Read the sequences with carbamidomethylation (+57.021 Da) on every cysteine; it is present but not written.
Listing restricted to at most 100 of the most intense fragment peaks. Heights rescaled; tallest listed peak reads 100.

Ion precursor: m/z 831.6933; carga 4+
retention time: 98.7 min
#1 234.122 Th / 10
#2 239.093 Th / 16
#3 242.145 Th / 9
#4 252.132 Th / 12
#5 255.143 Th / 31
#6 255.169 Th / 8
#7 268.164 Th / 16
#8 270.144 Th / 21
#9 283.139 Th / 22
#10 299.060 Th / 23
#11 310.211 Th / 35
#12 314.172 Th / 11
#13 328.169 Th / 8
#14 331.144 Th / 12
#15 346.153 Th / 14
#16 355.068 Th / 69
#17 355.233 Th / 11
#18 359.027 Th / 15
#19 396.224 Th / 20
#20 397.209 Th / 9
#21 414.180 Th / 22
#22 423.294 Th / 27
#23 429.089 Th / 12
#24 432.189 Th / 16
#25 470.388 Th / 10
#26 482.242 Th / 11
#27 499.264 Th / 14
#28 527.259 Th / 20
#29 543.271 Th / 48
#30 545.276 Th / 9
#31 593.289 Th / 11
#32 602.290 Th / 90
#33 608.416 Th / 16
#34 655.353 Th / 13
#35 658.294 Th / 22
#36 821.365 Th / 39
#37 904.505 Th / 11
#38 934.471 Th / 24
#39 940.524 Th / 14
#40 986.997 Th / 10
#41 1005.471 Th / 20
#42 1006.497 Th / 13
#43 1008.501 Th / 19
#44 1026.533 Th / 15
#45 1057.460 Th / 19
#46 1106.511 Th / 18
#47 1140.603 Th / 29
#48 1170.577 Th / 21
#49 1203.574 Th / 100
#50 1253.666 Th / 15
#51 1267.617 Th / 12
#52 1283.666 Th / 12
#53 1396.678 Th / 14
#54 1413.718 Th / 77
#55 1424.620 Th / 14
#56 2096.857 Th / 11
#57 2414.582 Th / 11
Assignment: AGAMTIAELTACGKPVILIPLPTAIYDHQMK
Assignment confidence: strong, 90%
Elemental formula: C149H247N37O42S3
Intensity explained: 51%
Bond coverage: 10 of 30
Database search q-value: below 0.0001
Protein's organism: Nitrospira moscoviensis
Observed mass: 3322.744 Da
Residues the ladder does not order: A1-M4, A7-I19, P20-L21, A24-I25, H28-K31
Peaks accounted for: 252.132 int. PTA-H2O, 270.144 int. PTA, 310.211 int. PVI, 331.144 b4, 346.153 int. CGK, 414.180 b5-H2O, 423.294 int. PVIL, 432.189 b5, 527.259 b6-H2O, 543.271 y4, 545.276 b6, 593.289 y10-H2O(2+), 602.290 y10(2+), 658.294 y5, 821.365 y6, 1005.471 y8, 1106.511 y9, 1203.574 y10, 1396.678 y12-NH3, 1413.718 y12

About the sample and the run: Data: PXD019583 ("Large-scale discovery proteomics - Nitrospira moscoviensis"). Sampled organism(s): Nitrospira moscoviensis. Experimental condition: run type: fraction series; strain: M-1; genome: NZ_CP011801.1; material: cells; medium: NOB mineral salts medium with nitrite; setting: membrane bioreactor, steady state; extract: soluble protein fraction, high pH reversed-phase fractionated; fraction: high pH fraction 8. The digestion used trypsin. The mass spectrometer used for acquisition was Q Exactive.